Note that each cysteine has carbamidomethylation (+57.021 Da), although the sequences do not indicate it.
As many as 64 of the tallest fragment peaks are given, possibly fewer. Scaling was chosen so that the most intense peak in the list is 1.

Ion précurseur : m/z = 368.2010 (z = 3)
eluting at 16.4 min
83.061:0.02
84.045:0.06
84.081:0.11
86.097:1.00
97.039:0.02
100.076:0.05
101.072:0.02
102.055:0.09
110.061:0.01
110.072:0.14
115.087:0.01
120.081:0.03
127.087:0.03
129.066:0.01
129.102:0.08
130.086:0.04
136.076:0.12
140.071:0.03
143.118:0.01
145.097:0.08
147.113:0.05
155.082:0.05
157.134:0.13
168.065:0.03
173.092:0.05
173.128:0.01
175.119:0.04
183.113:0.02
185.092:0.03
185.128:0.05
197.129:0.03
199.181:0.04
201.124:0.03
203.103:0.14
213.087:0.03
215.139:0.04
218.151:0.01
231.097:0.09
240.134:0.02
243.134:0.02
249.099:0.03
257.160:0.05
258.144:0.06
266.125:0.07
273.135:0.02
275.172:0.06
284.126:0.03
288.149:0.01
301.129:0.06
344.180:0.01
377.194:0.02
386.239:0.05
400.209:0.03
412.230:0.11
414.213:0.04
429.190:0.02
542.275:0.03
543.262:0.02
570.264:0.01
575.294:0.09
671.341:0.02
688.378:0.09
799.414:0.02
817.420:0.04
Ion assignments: 147.113 -> y1 +K | 275.172 -> y2 +Q | 412.230 -> y3 +H | 575.294 -> y4 +Y | 288.149 -> y4 2+ | 688.378 -> y5 +L | 817.420 -> y6 +E | 185.128 -> b2 +LA | 129.102 -> y1-H2O | 130.086 -> y1-NH3 | 257.160 -> y2-H2O | 258.144 -> y2-NH3 | 799.414 -> y6-H2O | 400.209 -> y6-H2O 2+ | 157.134 -> a2 | 145.097 -> internal AT-CO | 155.082 -> internal AT-H2O | 173.092 -> internal AT | 203.103 -> internal TE-CO | 213.087 -> internal TE-H2O | 215.139 -> internal EL-CO | 231.097 -> internal TE | 243.134 -> internal EL | 266.125 -> internal HQ | 273.135 -> internal YH-CO | 301.129 -> internal YH | 344.180 -> internal TEL | 414.213 -> internal LYH | 429.190 -> internal YHQ | 542.275 -> internal LYHQ | 84.045 -> imm E-H2O | 84.081 -> imm K-NH3 | 86.097 -> imm L/I | 101.072 -> imm Q | 102.055 -> imm E | 110.072 -> imm H | 136.076 -> imm Y
Best candidate: LATELYHQK - 0.99
Formula: C50H79N13O15
Error: -0.6 ppm
Share of listed intensity explained: 82%
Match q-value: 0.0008
Taxon: Homo sapiens
Observed mass: 1101.581 Da
Order not shown by the fragments: L1-A2

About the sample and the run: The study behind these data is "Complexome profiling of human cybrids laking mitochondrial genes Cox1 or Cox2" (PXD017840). Biological source: Homo sapiens. Experimental condition: run type: fraction series; strain: 143B osteosarcoma-derived cybrid; genotype: lacking mitochondrial MT-CO1 (Cox1); extract: blue-native gel slice, in-gel tryptic digest; fraction: 30. The enzyme used for digestion was trypsin. Measured on Q Exactive (HCD).